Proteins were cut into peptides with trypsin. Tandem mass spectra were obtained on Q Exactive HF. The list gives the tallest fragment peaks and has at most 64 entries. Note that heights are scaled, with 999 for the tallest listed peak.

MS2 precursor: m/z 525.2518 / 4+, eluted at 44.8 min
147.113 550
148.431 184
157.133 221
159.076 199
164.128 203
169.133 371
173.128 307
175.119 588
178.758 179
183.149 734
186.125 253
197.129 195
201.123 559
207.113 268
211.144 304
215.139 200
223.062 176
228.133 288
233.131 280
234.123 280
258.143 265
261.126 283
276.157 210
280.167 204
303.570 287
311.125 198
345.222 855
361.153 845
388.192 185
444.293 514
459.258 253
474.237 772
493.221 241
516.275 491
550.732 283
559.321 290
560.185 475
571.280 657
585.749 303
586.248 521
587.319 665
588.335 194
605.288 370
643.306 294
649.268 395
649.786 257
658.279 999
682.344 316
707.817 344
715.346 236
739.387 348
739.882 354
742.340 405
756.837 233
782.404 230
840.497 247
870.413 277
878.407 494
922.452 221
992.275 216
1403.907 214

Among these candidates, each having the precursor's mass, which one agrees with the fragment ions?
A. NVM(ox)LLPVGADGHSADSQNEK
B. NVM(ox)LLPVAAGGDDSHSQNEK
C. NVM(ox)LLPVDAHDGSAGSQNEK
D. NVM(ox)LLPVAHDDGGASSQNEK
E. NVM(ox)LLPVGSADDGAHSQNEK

NVM(ox)LLPVGSADDGAHSQNEK, listed as E.

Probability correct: 99%
Annotation: 147.11 -> y1, 186.13 -> a2, 258.14 -> y2-H2O, 276.16 -> y2, 361.15 -> b3, 474.24 -> b4, 493.22 -> y9^2, 550.73 -> y10^2, 586.25 -> y11^2, 587.32 -> b5, 605.29 -> y5, 649.27 -> y13-H2O^2, 658.28 -> y13^2, 707.82 -> y14^2, 742.34 -> y6, 870.41 -> y8